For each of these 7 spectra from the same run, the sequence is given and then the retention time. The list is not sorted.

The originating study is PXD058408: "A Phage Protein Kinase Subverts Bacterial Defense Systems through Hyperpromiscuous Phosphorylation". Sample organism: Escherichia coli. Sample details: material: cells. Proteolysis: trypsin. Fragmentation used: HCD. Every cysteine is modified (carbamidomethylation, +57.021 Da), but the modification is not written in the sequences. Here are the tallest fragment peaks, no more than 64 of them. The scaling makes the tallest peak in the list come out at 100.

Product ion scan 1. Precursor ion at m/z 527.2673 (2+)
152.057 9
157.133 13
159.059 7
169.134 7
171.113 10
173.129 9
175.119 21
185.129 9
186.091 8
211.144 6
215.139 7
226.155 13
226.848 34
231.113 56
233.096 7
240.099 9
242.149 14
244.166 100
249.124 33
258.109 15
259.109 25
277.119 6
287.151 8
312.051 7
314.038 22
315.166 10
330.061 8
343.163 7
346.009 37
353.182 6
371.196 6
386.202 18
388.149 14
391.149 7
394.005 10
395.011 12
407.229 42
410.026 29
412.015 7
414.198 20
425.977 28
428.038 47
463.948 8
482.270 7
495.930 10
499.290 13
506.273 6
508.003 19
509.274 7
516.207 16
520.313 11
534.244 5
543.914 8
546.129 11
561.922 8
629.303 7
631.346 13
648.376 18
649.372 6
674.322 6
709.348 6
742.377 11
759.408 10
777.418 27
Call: EFEQIYPK (very high, 99%)
Assignments:
y2 244.166
y3 407.229
y4 520.313
y5 648.376
y6 777.418
b2 277.119
y2-H2O 226.155
y5-NH3 631.346
y6-H2O 759.408
b2-H2O 259.109
b3-H2O 388.149
b4-H2O 516.207
a2 249.124
internal-EQI-H2O 353.182
internal-EQI 371.196
Elution time: 54.7 minutes

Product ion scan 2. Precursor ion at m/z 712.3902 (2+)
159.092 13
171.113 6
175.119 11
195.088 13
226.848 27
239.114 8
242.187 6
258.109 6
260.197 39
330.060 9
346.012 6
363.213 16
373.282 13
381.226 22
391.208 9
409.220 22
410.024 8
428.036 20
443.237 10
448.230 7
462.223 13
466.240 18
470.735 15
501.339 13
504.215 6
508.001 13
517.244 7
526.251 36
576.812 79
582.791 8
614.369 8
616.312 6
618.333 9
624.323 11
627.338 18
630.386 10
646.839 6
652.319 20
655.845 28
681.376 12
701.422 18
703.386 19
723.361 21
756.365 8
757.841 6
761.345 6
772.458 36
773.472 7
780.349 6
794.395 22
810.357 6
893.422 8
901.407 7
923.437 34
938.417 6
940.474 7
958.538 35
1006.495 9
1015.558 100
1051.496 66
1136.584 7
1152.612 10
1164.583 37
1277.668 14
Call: IGTHGWAAEQLLK (very high, 99%)
Assignments:
y2 260.197
y3 373.282
y4 501.339
y5 630.386
y6 701.422
y7 772.458
y8 958.538
y9 1015.558
y10 1152.612
y10^2+ 576.812
y11^2+ 627.338
y12^2+ 655.845
b2 171.113
b4 409.220
b5 466.240
b6 652.319
b7 723.361
b8 794.395
b9 923.437
b9^2+ 462.223
b10 1051.496
b10^2+ 526.251
b11 1164.583
b11^2+ 582.791
b12 1277.668
y2-H2O 242.187
y11-H2O^2+ 618.333
y12-H2O^2+ 646.839
b4-H2O 391.208
b5-H2O 448.230
b10-H2O^2+ 517.244
a4 381.226
a6 624.323
a11 1136.584
precursor-H2O^2+ 703.386
internal-HG 195.088
internal-TH 239.114
internal-EQ 258.109
Imm-W 159.092
Elution time: 106.6 minutes

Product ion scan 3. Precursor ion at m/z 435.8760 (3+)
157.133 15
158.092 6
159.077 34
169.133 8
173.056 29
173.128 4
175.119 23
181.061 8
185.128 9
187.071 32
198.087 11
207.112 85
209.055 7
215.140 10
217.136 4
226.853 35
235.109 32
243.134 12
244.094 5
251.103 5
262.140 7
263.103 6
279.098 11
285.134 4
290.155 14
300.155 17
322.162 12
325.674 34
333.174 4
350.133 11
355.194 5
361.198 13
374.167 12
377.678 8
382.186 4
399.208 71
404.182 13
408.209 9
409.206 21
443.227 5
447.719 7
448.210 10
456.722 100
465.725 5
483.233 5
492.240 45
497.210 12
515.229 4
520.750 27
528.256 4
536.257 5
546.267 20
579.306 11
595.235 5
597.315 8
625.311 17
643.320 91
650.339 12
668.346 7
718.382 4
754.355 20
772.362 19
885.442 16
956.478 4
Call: AYDALEPHFDK (very high, 99%)
Assignments:
y2 262.140
y3 409.206
y4 546.267
y5 643.320
y5^2+ 322.162
y6 772.362
y7 885.442
y7^2+ 443.227
y8 956.478
y9^2+ 536.257
b2 235.109
b3 350.133
y4-H2O 528.256
y5-H2O 625.311
y6-H2O 754.355
y6-H2O^2+ 377.678
a2 207.112
internal-DAL 300.155
internal-PHF 382.186
internal-PHFD 497.210
Elution time: 58.5 minutes

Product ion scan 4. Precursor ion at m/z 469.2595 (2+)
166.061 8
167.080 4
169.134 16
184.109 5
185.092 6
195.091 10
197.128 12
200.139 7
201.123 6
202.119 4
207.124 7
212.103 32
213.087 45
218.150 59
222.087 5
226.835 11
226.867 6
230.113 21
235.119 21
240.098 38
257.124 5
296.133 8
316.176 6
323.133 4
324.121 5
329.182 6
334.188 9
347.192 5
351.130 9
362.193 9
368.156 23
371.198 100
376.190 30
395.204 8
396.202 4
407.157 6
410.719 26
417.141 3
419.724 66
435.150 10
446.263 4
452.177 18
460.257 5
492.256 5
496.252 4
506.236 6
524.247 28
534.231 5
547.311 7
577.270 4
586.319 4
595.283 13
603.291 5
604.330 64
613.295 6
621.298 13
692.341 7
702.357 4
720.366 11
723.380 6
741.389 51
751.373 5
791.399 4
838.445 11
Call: VPHGTVEAK (very high, 99%)
Assignments:
y2 218.150
y3 347.192
y4 446.263
y5 547.311
y6 604.330
y7 741.389
y7^2+ 371.198
y8 838.445
y8^2+ 419.724
b2 197.128
b3 334.188
b5 492.256
b7 720.366
b8 791.399
b8^2+ 396.202
y2-H2O 200.139
y2-NH3 201.123
y3-H2O 329.182
y6-H2O 586.319
y7-H2O 723.380
y7-H2O^2+ 362.193
y8-H2O^2+ 410.719
b3-H2O 316.176
b7-H2O 702.357
a2 169.134
precursor-H2O^2+ 460.257
internal-PH-CO 207.124
internal-PH 235.119
internal-HGT 296.133
internal-HGTV 395.204
internal-PHGTVE 621.298
Elution time: 81.2 minutes

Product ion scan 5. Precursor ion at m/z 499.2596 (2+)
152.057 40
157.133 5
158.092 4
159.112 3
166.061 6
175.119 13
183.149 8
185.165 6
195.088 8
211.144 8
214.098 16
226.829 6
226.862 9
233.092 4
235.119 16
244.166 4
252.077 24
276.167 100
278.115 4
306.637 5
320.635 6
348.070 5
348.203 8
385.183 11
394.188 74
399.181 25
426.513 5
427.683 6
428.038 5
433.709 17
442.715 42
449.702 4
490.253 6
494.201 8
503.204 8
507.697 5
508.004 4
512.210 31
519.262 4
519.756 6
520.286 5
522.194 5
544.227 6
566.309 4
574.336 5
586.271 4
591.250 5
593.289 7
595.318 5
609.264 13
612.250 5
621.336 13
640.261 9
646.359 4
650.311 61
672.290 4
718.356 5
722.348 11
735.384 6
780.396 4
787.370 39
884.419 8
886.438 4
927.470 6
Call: IPHGTTDTR (very high, 99%)
Assignments:
y1 175.119
y2 276.167
y5 593.289
y6 650.311
y7 787.370
y7^2+ 394.188
y8 884.419
y8^2+ 442.715
b2 211.144
b3 348.203
b7 722.348
y1-NH3 158.092
y7-H2O^2+ 385.183
y8-H2O^2+ 433.709
a2 183.149
precursor-H2O^2+ 490.253
internal-HG 195.088
internal-PH 235.119
internal-PHGTTD 609.264
Elution time: 38.8 minutes

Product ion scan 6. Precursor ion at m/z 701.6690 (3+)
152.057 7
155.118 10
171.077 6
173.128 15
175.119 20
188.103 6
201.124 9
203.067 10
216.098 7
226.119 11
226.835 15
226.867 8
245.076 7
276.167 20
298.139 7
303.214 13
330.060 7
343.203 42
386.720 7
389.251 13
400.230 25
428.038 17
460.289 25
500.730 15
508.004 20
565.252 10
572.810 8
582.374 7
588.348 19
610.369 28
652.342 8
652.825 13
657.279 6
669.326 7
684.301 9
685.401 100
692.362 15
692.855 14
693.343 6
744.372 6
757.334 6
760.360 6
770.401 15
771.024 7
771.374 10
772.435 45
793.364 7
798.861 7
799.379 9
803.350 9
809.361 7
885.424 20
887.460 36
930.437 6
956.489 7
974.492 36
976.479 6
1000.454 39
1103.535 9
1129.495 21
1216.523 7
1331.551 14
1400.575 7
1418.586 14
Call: SGVRPLCDDESDSPQAITR (very high, 99%)
Assignments:
y1 175.119
y2 276.167
y3 389.251
y4 460.289
y5 588.348
y6 685.401
y6^2+ 343.203
y7 772.435
y7^2+ 386.720
y8 887.460
y9 974.492
y10 1103.535
y16^2+ 930.437
b4 400.230
b6 610.369
b7 770.401
b8 885.424
b9 1000.454
b9^2+ 500.730
b10 1129.495
b10^2+ 565.252
b11 1216.523
b12 1331.551
b13 1418.586
y9-H2O 956.489
b3-H2O 226.119
b12-H2O^2+ 657.279
b13-H2O 1400.575
a6 582.374
internal-SD 203.067
internal-DE 245.076
Elution time: 49.0 minutes

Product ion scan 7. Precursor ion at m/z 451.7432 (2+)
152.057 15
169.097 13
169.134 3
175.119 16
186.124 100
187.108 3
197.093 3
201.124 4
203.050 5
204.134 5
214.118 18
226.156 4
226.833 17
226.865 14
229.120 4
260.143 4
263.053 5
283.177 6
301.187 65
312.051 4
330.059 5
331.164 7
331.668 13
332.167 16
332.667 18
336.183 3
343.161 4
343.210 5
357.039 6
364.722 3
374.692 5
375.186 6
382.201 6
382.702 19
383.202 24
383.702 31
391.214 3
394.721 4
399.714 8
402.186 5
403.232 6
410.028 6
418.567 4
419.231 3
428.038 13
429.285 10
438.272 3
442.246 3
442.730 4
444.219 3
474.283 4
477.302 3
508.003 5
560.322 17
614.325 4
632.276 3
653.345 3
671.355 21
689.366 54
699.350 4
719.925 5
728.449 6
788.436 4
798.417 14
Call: NVEMKPGK (very high, 99%)
Assignments:
y2 204.134
y3 301.187
y4 429.285
y5 560.322
y6 689.366
y7 788.436
y7^2+ 394.721
b2 214.118
b3 343.161
b6 699.350
y2-NH3 187.108
y3-H2O 283.177
y6-H2O 671.355
y6-H2O^2+ 336.183
b2-NH3 197.093
a2 186.124
internal-VE-CO 201.124
internal-KP 226.156
internal-VE 229.120
internal-MK 260.143
Elution time: 16.5 minutes